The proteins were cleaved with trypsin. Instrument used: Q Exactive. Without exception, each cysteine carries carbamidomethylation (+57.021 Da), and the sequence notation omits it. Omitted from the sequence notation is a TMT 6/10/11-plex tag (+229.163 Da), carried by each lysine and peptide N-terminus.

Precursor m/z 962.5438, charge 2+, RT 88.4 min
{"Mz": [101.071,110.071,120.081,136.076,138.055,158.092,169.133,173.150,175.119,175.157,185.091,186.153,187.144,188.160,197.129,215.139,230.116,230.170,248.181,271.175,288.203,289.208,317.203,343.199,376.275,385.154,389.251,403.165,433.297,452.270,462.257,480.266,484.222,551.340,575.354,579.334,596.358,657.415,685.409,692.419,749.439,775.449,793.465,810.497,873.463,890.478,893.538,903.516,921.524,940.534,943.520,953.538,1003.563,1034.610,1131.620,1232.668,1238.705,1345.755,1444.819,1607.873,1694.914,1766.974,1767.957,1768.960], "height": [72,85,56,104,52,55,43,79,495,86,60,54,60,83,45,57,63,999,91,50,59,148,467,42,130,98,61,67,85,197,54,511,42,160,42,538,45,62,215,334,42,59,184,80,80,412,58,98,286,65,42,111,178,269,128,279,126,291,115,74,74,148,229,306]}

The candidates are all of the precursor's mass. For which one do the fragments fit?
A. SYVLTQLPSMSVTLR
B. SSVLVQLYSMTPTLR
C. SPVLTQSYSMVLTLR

Select A (SYVLTQLPSMSVTLR). Matched fragment ions of the b and y series: 18 for A, 5 for B and 5 for C.

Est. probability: 0.99
Annotation: 230.170 = intact tag, 579.334 = b(3), 480.266 = b(2), 175.119 = y(1), 317.203 = b(1), 890.478 = y(8), 692.419 = b(4), 1345.755 = y(12), 921.524 = b(6), 1232.668 = y(11), 1034.610 = b(7), 452.270 = a(2), 793.465 = b(5), 1003.563 = y(9), 551.340 = a(3), 289.208 = a(1), 1131.620 = y(10), 1444.819 = y(13), 953.538 = prec-H2O 2+, 136.076 = imm(Y), 903.516 = b(6)-H2O, 1607.873 = y(14), 101.071 = imm(Q), 403.165 = internal PSMS, 230.116 = internal TQ, 389.251 = y(3), 185.091 = internal PS, 187.144 = internal LT-CO, 775.449 = b(5)-H2O, 288.203 = y(2), 215.139 = internal LT, 158.092 = y(1)-NH3, 462.257 = b(2)-H2O, 271.175 = y(2)-NH3, 197.129 = internal LT-H2O, 575.354 = y(5), 343.199 = internal LTQ